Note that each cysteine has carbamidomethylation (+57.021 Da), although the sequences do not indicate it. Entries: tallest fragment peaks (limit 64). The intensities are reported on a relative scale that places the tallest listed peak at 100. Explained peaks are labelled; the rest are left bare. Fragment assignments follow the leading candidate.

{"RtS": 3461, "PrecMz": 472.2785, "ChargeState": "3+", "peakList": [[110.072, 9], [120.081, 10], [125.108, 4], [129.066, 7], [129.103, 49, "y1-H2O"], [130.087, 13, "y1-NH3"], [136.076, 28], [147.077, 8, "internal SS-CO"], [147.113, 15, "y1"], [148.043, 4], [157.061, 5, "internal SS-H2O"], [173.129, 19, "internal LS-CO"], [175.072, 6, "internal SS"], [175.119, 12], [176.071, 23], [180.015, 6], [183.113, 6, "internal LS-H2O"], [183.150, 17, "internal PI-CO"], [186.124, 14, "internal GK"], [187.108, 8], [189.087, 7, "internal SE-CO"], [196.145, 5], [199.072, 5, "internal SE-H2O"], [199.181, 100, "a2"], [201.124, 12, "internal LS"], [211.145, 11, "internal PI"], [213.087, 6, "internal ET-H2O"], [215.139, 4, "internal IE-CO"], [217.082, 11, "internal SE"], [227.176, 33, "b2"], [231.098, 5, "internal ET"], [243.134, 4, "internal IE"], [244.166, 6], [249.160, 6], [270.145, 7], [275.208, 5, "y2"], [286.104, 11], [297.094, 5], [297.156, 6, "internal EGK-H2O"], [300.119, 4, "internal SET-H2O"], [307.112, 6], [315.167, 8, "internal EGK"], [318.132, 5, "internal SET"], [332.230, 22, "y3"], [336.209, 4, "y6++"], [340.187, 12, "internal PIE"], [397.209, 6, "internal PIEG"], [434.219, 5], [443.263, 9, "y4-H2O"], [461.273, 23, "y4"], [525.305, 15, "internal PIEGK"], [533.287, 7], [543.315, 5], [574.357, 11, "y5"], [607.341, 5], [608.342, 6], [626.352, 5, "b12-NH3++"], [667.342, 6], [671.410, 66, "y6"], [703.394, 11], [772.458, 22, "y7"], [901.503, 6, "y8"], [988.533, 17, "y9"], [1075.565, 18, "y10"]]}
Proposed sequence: LLLSSETPIEGKK [confident, 99%]
Elemental formula: C63H111N15O21; Calculated mass: 1413.8079 Da; Share of listed intensity explained: 75%; Cleavages seen: 11 of 12; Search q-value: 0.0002; From protein: Adipocyte plasma membrane-associated protein (Apmap, Q9D7N9); Location: 183-195; Protein's organism: Mus musculus

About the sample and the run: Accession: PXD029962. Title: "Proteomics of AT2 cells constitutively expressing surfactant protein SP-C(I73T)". Organism: Mus musculus. Recorded for this sample: strain: C57BL/6J; material: isolated lung alveolar type 2 cells; genotype: Sftpc I73T knock-in with Emc3 deletion in AT2 cells (I73T/CreERT;Emc3 flox/flox). The enzyme used for digestion was trypsin. Tandem mass spectra were obtained on Q Exactive HF by means of HCD fragmentation.